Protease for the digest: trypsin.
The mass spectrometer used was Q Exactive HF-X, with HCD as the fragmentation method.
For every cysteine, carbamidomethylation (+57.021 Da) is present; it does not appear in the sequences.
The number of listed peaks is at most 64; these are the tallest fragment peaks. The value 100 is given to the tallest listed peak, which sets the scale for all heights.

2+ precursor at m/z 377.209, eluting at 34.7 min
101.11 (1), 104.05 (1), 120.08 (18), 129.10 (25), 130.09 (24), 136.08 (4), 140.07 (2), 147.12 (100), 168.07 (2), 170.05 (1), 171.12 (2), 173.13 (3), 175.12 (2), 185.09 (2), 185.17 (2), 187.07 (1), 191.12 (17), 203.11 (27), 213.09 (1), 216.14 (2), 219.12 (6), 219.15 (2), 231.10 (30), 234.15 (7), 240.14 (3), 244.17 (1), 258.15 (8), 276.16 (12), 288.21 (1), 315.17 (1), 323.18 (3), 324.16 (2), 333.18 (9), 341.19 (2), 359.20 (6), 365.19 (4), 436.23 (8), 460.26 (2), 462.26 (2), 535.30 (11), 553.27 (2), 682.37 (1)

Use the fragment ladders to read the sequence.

At charge 2+, a precursor m/z of 377.209 gives a neutral mass of 752.403 Da.

With water plus a proton (19.018) as the starting point, the y ladder from the C-terminus reads:
y1 147.12: +128.10 = K
y2 234.15: +87.03 = S
y3 365.19: +131.04 = M
y4 436.23: +71.04 = A
y5 535.30: +99.07 = V
y6 682.37: +147.07 = F
Whole peptide (MH+) minus the last y ion: 71.04 = A

The spectrum matches AFVAMSK, whose calculated mass is 752.389 Da.

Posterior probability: 0.99
Fragment ions: {"101.11": "immonium K", "104.05": "immonium M", "120.08": "immonium F", "129.10": "y1-18", "130.09": "y1-17", "147.12": "y1", "171.12": "VA internal", "191.12": "a2", "216.14": "y2-18", "219.12": "b2", "234.15": "y2", "365.19": "y3", "436.23": "y4", "535.30": "y5", "682.37": "y6"}